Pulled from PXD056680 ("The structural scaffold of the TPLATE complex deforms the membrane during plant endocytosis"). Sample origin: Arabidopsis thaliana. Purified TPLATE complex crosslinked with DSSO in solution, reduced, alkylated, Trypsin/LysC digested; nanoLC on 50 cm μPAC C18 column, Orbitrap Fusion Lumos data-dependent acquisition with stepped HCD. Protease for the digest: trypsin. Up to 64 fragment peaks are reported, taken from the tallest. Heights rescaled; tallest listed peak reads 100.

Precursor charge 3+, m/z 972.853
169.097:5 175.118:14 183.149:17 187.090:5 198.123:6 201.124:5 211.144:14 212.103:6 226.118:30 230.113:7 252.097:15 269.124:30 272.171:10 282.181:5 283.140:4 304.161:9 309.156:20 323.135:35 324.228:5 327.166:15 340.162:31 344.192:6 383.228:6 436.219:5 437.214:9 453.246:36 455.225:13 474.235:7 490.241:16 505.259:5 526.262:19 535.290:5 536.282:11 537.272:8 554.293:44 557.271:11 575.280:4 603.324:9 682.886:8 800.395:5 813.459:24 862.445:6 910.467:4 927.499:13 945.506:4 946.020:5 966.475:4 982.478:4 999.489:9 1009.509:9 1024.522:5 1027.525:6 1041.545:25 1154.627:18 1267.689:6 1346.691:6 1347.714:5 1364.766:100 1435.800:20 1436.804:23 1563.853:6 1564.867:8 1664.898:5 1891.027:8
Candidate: (cam)-NPAITPQTFPQTQAPIINNPLLWER 60%
Fragment matches:
  1364.77 y11
  554.29 b5
  453.25 b4
  323.14 b3-17
  340.16 b3
  226.12 PQ internal
  269.12 b2
  1041.55 y8
  813.46 y6
  1436.80 y12 isotope
  1435.80 y12
  309.16 TPQ-18 internal
  526.26 PQTQA internal
  1154.63 y9
  183.15 PI-28 internal
  490.24 y3
  327.17 TPQ internal
  252.10 b2-17
  211.14 PI internal
  175.12 y1
  455.23 PQTQ internal
  927.50 y7
  536.28 b5-18
  304.16 y2
  603.32 y4
  1009.51 b9-18
  682.89 y11^2
  1564.87 y13 isotope
  230.11 QT internal
  474.24 PQTF internal
  198.12 PQ-28 internal
  1563.85 y13
  1027.53 b9
  383.23 PAIT internal
  862.45 b8-18
  212.10 NP internal
  1664.90 y14
  169.10 PA internal
  436.22 b4-17
  324.23 PII internal
  1024.52 y8-17
  282.18 PAI internal
  945.51 y16^2
  910.47 y7-17